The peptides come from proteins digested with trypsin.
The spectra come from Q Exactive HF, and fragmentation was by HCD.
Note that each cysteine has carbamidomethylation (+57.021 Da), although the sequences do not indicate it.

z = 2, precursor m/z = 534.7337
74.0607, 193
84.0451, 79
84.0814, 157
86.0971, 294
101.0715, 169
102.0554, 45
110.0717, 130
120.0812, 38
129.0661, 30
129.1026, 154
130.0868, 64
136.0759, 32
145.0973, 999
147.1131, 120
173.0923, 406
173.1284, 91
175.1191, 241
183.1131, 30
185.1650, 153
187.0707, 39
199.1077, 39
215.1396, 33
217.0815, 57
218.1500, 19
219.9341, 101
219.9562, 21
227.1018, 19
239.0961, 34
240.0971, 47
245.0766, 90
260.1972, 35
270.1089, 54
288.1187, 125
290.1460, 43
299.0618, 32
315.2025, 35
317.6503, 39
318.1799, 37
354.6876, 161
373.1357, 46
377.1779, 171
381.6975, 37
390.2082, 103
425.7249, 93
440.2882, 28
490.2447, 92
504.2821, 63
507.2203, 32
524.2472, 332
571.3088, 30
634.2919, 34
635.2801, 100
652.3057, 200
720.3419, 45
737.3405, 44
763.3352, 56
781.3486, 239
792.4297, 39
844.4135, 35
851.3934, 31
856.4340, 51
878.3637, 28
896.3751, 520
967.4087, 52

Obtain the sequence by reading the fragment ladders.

Precursor at m/z 534.7337 and 2+, hence neutral mass 1067.453 Da.

The y series is read from the C-terminus and starts from water plus a proton (19.018):
y1 175.1191: +156.1013 = R
y2 290.1460: +115.0269 = D
y3 377.1779: +87.0319 = S
y4 524.2472: +147.0693 = F
y5 652.3057: +128.0585 = Q
y6 781.3486: +129.0429 = E
y7 896.3751: +115.0265 = D
y8 967.4087: +71.0336 = A
Delta mass, final y ion to intact peptide (MH+): 101.05 = T

From a start of one proton (1.007), the b ions read from the N-terminal end:
b2 173.0923: +172.0850 = a gap, perhaps A + T
b3 288.1187: +115.0264 = D

For the matched peptide, TADEQFSDR, the calculated mass is 1067.452 Da.

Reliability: very high, 99%
Annotated peaks:
ion	m/z
y1	175.12
y2	290.15
y3	377.18
y4	524.25
y5	652.31
y6	781.35
y7	896.38
y8	967.41
b2	173.09
b3	288.12
y4-NH3	507.22
y5-H2O	634.29
y5-NH3	635.28
y5-H2O++	317.65
y6-H2O	763.34
y7-H2O	878.36
b3-H2O	270.11
a1	74.06
a2	145.10
int(AD)	187.07
int(DE-CO)	217.08
int(DE)	245.08
int(DEQ)	373.14
imm(E-H2O)	84.05
imm(Q)	101.07
imm(E)	102.06
imm(F)	120.08